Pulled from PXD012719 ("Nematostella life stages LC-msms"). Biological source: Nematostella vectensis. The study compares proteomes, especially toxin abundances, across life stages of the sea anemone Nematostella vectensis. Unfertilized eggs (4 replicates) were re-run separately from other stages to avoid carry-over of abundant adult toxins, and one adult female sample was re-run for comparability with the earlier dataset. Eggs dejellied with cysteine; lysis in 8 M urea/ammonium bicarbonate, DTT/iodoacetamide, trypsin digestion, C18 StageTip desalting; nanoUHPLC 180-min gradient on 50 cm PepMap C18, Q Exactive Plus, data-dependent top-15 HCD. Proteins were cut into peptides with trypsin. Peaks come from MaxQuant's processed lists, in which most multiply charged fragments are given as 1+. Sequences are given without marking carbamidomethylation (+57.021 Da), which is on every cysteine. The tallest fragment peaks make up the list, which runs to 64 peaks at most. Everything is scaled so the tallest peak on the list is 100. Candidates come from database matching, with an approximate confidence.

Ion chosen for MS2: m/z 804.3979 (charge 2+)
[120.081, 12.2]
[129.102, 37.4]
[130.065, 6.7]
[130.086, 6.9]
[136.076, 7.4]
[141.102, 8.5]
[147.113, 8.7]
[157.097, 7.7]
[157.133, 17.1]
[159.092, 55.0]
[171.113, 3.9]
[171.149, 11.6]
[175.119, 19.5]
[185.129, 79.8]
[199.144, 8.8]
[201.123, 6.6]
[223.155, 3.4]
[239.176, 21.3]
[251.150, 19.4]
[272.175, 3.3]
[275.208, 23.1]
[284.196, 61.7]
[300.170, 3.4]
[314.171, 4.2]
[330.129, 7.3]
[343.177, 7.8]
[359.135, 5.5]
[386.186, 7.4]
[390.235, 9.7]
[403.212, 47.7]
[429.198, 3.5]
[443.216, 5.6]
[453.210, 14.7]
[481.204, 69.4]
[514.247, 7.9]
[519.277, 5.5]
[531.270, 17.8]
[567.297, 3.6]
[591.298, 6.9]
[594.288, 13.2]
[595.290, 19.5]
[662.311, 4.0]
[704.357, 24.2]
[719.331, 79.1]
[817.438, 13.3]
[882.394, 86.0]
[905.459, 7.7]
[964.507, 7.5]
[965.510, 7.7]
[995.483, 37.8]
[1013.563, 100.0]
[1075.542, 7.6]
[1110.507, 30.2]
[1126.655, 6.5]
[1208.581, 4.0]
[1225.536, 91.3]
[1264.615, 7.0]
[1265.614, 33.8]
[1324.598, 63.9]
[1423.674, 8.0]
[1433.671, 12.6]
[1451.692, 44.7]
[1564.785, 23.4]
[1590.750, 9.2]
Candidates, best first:
1) LAVVDDLYGMQPMR	firm, 99%
Molecular formula: C70H114N18O21S2 | Monoisotopic mass: 1606.7847 Da | Precursor error: -2.2 ppm | Intensity explained: 52% | Bond coverage: 11 of 13 | Protein match: Asparagine synthetase [glutamine-hydrolyzing] (NEMVEDRAFT_v1g163815, A7RXD3) | Protein positions: 49-62 | Residues the ladder does not order: L1-A2, P12-M13
Fragment annotation: imm Y 136.076, a2 157.133, AV internal 171.113, VV-CO internal 171.149, y1 175.119, b2 185.129, VV internal 199.144, b3 284.196, VVD internal 314.171, VDD internal 330.129, y3-NH3 386.186, y3 403.212, VVDD internal 429.198, VDDL internal 443.216, y4-NH3 514.247, y4 531.270, y5 662.311, y6 719.331, y7 882.394, y8 995.483, y9 1110.507, y10 1225.536, y11 1324.598, y12 1423.674, b13 1433.671